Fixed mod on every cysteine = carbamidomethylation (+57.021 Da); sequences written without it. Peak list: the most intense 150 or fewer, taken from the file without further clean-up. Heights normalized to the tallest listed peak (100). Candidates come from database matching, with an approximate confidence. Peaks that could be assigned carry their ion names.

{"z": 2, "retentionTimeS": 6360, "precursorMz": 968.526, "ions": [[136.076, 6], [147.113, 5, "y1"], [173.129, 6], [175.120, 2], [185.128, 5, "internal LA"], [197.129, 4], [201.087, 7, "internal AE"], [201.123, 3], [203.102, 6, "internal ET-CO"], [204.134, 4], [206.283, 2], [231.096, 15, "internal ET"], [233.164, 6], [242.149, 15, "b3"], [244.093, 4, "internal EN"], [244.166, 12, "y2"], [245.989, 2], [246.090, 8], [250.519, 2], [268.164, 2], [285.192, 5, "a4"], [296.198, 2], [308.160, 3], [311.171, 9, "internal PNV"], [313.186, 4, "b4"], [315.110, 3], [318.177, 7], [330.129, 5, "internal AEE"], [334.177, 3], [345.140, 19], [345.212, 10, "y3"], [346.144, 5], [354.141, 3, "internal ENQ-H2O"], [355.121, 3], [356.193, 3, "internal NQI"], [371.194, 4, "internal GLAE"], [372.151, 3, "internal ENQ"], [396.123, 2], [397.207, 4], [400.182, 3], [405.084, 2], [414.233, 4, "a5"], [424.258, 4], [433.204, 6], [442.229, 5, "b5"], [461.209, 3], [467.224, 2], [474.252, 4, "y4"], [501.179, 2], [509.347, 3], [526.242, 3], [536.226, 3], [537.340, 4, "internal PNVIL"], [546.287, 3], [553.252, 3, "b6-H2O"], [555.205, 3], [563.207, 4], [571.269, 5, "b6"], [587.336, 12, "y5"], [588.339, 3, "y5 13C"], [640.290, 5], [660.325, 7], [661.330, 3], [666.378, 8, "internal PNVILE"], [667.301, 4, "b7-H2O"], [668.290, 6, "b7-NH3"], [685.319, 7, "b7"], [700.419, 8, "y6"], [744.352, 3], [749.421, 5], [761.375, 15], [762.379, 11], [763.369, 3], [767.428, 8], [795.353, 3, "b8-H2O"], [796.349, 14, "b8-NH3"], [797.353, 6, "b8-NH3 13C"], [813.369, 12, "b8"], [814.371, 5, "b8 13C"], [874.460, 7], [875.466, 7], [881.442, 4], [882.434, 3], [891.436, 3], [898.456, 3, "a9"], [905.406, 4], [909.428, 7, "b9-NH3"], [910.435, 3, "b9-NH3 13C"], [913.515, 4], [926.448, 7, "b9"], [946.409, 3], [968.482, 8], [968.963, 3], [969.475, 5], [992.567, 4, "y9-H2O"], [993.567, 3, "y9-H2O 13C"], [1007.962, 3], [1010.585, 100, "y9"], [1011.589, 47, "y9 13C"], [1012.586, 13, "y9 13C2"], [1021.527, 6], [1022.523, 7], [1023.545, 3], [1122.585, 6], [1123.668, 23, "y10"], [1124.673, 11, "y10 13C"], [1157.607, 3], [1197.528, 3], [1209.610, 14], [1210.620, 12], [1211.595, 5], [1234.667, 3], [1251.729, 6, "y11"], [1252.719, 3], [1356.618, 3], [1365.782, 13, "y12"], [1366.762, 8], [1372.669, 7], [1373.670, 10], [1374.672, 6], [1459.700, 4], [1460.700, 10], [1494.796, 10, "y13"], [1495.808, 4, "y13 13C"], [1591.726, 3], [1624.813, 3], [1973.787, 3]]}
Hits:
#1 AGLAEENQIPNVILETPK (high, 99%)
Chemical formula: C85H142N22O29
Monoisotopic mass: 1935.0313 Da
Share of listed intensity explained: 56%
Bonds covered: 13 of 17
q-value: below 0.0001
Protein's organism: Bacillus atrophaeus
Neutral mass: 1935.037 Da
Stretches of unproven order: A1-L3, P10-V12

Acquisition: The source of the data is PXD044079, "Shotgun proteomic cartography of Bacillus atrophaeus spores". Biological source: Bacillus atrophaeus ATCC 9372. Conditions of this sample: strain: ATCC 9372; material: spores; extract: SDS-PAGE single band, trypsin digest. Digestion was done with trypsin. For these measurements the instrument was Q Exactive HF.